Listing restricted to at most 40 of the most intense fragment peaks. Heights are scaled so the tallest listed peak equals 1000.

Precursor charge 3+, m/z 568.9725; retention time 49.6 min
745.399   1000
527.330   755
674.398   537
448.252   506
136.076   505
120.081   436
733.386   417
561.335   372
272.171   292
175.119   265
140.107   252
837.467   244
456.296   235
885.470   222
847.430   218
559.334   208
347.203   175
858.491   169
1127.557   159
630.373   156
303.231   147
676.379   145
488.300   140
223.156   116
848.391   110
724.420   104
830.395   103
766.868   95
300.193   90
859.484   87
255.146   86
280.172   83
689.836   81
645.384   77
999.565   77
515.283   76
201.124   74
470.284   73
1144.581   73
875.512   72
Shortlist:
* RFK[Propionyl]AADLNGDLTATR | fairly high
Modified residues: propionylation on K3
Elemental formula: C73H121N23O24
Calculated monoisotopic mass: 1703.8955 Da
Precursor mass error: +0.1 ppm
Share of listed intensity explained: 54%
Bond coverage: 11 of 14
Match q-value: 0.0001
Protein match: Reticulocalbin-1 (RCN1, Q15293)
Position in protein: 174-188
Species: Homo sapiens
Peak assignments: b6 at 745.399; y4 at 448.252; imm F at 120.081; y7 at 733.386; y5 at 561.335; y5-H2O²⁺ at 272.171; y1 at 175.119; y8 at 847.430; b4 at 559.334; y3 at 347.203; b7 at 858.491; b10-NH3 at 1127.557; b5 at 630.373; b3 at 488.300; y8-NH3 at 830.395; b4²⁺ at 280.172; b9²⁺ at 515.283; b3-H2O at 470.284; b10 at 1144.581

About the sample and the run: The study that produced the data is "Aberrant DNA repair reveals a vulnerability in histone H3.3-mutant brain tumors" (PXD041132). organism=Homo sapiens. Experimental condition: strain: U2OS; material: cells (histone gel bands from total extract). Cleavage enzyme: trypsin. Tandem mass spectra were obtained on Q Exactive HF by means of HCD fragmentation.